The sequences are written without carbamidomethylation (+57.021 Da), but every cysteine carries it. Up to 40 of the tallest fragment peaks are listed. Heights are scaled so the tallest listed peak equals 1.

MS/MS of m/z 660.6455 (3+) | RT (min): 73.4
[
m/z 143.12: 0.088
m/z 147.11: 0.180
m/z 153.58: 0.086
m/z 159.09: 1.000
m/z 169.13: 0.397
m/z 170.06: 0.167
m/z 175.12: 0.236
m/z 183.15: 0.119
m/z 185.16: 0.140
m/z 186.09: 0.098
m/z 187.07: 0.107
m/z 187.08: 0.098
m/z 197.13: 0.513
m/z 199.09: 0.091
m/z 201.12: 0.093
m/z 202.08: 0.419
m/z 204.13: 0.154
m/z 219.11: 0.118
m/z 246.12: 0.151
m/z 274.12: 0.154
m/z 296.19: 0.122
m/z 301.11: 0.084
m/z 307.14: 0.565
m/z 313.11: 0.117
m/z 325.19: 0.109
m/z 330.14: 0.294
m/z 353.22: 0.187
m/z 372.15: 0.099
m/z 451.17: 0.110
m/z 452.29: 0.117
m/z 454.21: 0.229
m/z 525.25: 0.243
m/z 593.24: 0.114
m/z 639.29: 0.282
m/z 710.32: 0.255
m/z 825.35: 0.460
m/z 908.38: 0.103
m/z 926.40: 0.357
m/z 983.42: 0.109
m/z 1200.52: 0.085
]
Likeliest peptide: SNQPVVGVSWTDANAFCK
Probability: 99%
Modified residues: only the fixed ones
Molecular formula: C86H130N24O28S
Error: -3.0 ppm
Matched intensity: 79%
Bond coverage: 10 of 17
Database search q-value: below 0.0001
Organism: Nitrospira moscoviensis
Precursor neutral mass: 1978.915 Da
Residues the ladder does not order: S1-N2, P4-W10
Interpreted peaks:
147.11 y_1
159.09 immonium W
169.13 int PV-CO
186.09 int AN
187.07 int DA
197.13 int PV
202.08 b_2
246.12 int SW-CO
274.12 int SW
296.19 int PVV
301.11 int DAN
307.14 y_2
313.11 b_3-NH3
325.19 int QPV
330.14 b_3
353.22 int PVVG
372.15 int DANA
452.29 int PVVGV
454.21 y_3
525.25 y_4
639.29 y_5
710.32 y_6
825.35 y_7
908.38 y_8-H2O
926.40 y_8

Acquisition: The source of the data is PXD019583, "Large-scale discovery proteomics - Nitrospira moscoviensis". This sample is of Nitrospira moscoviensis origin. Recorded for this sample: run type: fraction series; strain: M-1; genome: NZ_CP011801.1; material: cells; medium: NOB mineral salts medium with nitrite; setting: membrane bioreactor, steady state; extract: soluble protein fraction, high pH reversed-phase fractionated; fraction: high pH fraction 6. For digestion, trypsin was used. The instrument in this experiment was Q Exactive.